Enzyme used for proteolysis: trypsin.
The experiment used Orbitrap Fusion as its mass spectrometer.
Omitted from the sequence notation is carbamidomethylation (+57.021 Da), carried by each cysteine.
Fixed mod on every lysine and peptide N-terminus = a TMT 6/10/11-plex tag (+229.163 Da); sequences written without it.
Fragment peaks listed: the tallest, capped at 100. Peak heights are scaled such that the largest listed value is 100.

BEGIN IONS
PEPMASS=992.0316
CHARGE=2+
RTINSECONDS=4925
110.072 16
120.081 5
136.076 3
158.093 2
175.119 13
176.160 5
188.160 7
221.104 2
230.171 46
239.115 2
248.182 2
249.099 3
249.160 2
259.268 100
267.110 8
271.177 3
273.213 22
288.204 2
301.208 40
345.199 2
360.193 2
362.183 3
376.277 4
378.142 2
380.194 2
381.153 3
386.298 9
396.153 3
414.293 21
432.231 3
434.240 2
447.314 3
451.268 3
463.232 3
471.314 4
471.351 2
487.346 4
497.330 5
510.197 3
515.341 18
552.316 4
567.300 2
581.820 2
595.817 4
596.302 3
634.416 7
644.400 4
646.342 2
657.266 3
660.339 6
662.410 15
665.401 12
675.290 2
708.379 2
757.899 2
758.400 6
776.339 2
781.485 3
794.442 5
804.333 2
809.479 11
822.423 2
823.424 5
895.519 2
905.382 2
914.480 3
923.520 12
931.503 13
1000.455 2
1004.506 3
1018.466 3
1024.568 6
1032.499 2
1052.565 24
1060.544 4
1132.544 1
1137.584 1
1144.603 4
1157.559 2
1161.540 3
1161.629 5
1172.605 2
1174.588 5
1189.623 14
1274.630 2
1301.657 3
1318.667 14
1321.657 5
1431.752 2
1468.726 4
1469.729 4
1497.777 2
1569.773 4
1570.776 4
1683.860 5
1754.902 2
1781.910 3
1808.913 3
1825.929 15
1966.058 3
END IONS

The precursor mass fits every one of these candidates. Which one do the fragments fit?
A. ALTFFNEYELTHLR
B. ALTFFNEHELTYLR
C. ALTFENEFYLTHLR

B, ALTFFNEHELTYLR. Matches (b and y ions) = 16 for A, 22 for B and 10 for C.

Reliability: confident, 99%
Labelled peaks: 175.119: y1; 288.204: y2; 451.268: y3; 552.316: y4; 665.401: y5; 794.442: y6; 931.503: y7; 1060.544: y8; 1174.588: y9; 1321.657: y10; 1468.726: y11; 1569.773: y12; 301.208: b1; 414.293: b2; 515.341: b3; 662.410: b4; 809.479: b5; 923.520: b6; 1052.565: b7; 1189.623: b8; 1318.667: b9; 1431.752: b10; 158.093: y1-NH3; 271.177: y2-NH3; 434.240: y3-NH3; 914.480: y7-NH3; 1157.559: y9-NH3; 497.330: b3-H2O; 644.400: b4-H2O; 1172.605: b8-NH3; 757.899: b11-H2O 2+; 273.213: a1; 386.298: a2; 487.346: a3; 634.416: a4; 781.485: a5; 1024.568: a7; 1161.629: a8; 239.115: EH-CO internal; 249.099: EH-H2O internal; 267.110: EH internal; 362.183: HEL-H2O internal; 378.142: EHE-H2O internal; 380.194: HEL internal; 381.153: NEH internal; 396.153: EHE internal; 510.197: NEHE internal; 110.072: imm. H; 120.081: imm. F; 136.076: imm. Y; 230.171: tag ion; 1469.729: y11 isotope; 1570.776: y12 isotope